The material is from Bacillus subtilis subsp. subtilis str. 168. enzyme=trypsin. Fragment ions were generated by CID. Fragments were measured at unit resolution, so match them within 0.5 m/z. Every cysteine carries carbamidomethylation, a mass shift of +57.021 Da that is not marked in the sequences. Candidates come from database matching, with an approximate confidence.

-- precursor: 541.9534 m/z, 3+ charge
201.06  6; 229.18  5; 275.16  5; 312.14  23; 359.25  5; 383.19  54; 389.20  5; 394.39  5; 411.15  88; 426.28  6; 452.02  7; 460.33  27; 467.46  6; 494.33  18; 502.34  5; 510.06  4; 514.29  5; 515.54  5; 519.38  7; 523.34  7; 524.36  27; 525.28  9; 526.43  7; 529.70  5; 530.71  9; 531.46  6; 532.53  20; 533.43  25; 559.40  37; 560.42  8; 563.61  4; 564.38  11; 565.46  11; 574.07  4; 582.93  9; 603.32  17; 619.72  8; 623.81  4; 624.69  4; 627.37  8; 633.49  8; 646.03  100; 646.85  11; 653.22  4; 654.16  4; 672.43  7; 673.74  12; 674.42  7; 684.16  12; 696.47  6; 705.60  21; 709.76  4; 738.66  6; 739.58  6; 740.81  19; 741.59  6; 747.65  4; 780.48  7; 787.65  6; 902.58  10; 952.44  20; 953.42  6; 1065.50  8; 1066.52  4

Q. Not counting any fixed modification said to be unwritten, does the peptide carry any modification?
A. No reportable modification.

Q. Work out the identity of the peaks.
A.
359.25: y3
383.19: b4-18
394.39: y7^2+
452.02: y8^2+
460.33: y4
524.36: b10-18^2+
530.71: y10^2+
533.43: b10^2+
559.40: y5
560.42: y5 13C
564.38: b5
582.93: b11^2+
603.32: y11-18^2+
672.43: y6
705.60: y13^2+
739.58: b14^2+
787.65: y7
902.58: y8
952.44: b9
953.42: b9 13C
1065.50: b10
1066.52: b10 13C

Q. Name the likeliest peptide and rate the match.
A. TLEGYSADDLVTVLK
Match confidence: 99%
Other possibilities: none found

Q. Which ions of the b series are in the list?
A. b5, b9, b10, b11 and b14.

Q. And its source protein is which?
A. Lactate utilization protein C (lutC, O32259), residues 42 to 56.

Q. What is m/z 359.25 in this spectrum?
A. m/z 359.25 is labelled y3, which refers to the last 3 residues (VLK), charge 1+.